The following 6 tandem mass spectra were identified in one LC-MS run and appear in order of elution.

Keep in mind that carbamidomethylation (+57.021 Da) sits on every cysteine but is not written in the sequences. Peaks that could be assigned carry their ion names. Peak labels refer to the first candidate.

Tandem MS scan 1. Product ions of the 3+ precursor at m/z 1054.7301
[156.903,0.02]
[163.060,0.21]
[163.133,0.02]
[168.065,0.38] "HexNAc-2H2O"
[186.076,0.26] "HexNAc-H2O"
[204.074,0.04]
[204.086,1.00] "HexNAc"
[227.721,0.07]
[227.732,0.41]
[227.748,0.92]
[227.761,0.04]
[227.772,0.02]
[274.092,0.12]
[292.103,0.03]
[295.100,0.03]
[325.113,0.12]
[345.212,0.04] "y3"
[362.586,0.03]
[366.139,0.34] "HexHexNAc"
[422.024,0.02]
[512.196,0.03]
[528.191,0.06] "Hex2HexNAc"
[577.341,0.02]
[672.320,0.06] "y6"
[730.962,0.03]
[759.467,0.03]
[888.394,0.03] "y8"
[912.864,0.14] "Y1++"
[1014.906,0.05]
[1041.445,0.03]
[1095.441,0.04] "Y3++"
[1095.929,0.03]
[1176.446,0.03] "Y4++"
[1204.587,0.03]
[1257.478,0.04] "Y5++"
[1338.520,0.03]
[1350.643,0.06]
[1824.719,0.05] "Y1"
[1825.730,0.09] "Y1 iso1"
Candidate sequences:
1. ECLGNCSEPDDPTK, glycosylated (about 1541 Da of glycan, composition uncertain) [90%]

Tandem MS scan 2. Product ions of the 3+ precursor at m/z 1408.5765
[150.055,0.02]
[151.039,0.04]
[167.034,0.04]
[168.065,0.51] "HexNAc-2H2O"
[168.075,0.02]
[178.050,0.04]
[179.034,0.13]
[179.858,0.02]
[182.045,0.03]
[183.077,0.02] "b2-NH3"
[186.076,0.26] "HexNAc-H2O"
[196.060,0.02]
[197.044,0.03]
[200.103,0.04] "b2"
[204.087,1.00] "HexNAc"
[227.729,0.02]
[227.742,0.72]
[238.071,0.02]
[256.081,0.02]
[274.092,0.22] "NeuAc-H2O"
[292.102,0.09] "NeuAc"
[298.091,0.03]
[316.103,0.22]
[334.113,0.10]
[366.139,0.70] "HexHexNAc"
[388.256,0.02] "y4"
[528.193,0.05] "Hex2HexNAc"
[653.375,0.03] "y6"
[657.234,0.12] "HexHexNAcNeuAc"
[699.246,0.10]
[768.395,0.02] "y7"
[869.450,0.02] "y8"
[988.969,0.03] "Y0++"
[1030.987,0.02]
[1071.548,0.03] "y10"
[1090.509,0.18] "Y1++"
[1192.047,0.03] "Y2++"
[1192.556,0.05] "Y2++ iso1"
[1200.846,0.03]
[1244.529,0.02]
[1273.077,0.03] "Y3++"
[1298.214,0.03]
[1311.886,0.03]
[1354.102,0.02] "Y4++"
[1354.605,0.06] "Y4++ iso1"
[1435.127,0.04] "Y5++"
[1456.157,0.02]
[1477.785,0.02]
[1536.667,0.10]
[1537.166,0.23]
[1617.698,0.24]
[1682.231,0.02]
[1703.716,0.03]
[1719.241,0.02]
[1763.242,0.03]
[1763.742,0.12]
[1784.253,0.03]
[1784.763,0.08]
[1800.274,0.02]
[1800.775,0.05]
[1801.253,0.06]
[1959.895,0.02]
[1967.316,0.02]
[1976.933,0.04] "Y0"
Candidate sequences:
1. AQEAGYTN[Glycan:HexNAc5Hex4NeuAc2]ATTTDQHGLAK at M+1 [90%]

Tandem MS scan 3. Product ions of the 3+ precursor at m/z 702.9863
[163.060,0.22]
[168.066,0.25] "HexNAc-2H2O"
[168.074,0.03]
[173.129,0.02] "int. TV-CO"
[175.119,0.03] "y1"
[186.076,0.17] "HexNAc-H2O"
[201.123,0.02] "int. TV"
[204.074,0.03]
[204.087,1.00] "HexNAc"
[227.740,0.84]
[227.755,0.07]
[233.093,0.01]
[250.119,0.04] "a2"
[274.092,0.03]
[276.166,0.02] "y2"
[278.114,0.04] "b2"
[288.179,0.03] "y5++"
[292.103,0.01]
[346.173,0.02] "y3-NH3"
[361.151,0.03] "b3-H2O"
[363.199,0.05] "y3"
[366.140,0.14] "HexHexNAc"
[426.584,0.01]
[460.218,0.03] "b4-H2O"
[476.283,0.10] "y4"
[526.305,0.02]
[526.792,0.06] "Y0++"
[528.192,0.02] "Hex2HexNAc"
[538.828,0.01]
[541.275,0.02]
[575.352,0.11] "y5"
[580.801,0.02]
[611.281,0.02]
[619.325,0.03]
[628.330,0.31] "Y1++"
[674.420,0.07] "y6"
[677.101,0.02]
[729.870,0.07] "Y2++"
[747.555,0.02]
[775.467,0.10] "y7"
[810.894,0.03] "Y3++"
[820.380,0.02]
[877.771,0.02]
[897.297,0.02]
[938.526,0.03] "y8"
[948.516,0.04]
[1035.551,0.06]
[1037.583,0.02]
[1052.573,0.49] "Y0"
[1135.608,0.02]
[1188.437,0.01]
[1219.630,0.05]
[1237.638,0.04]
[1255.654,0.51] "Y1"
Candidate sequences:
1. NYTVVLSTR with an N-glycan of about 1054 Da, composition not settled [90%]

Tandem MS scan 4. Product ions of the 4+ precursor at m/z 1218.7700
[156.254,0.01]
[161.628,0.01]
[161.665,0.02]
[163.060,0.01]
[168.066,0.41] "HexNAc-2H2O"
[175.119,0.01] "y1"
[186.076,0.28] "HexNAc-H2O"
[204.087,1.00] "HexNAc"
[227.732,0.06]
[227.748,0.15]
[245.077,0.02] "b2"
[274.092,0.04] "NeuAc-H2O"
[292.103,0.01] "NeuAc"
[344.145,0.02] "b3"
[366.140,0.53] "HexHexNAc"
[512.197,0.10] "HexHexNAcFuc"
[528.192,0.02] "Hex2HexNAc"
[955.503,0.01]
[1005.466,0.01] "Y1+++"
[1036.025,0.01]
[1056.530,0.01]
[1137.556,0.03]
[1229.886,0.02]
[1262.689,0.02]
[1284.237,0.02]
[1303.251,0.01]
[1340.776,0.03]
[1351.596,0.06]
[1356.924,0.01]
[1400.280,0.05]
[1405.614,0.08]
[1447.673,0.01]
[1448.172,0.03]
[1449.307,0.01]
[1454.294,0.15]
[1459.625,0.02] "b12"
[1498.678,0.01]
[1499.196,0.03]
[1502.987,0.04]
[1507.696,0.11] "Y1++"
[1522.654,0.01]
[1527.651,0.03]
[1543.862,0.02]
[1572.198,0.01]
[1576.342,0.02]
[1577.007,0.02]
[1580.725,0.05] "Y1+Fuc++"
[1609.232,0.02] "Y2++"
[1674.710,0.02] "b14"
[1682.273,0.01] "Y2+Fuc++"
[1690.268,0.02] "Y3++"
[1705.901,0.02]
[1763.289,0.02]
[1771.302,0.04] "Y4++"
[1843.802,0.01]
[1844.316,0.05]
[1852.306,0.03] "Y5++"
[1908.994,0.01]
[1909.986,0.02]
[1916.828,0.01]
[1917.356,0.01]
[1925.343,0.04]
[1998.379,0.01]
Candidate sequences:
1. EDVVFTCQVEHDSQPAITEN[Glycan:HexNAc4Hex5Fuc1NeuAc1]HTVR at M+1 [90%]

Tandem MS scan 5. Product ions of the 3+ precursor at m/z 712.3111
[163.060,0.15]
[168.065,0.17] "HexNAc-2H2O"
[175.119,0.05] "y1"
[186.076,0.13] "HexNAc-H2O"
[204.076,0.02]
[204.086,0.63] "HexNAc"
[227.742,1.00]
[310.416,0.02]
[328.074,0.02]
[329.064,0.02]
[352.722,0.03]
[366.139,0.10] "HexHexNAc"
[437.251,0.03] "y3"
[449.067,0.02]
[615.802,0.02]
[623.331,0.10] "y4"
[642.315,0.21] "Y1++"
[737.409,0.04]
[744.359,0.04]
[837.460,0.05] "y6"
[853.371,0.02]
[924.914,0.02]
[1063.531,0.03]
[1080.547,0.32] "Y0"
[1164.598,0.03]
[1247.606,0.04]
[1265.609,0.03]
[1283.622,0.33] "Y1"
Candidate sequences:
1. N[Glycan:HexNAc2Hex4]ETIWYVR [90%]

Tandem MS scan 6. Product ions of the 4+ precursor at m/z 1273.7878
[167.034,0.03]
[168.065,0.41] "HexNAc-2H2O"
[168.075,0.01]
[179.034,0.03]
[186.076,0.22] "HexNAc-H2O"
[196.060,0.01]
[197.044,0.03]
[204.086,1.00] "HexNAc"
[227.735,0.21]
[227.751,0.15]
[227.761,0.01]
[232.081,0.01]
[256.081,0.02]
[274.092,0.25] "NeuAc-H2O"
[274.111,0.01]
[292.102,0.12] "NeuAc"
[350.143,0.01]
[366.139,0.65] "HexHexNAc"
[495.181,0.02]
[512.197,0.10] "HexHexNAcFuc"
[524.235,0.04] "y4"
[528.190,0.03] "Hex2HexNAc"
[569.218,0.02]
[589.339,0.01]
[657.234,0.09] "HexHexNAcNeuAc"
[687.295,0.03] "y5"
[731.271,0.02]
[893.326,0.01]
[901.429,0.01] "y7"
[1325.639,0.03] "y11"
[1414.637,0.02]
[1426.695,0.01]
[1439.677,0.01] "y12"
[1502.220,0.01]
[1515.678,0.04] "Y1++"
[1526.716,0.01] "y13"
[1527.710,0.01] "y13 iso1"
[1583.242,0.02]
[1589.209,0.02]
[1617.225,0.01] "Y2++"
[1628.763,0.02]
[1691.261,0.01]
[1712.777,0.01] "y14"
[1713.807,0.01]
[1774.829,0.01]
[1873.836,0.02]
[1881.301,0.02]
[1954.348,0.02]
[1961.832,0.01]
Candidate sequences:
1. VDQNDN[Glycan:HexNAc5Hex5Fuc1NeuAc1]TSLQWSNPAQQTLYFDDK at M+2 [90%]

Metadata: Cleavage enzyme: trypsin. Dissociation method: HCD.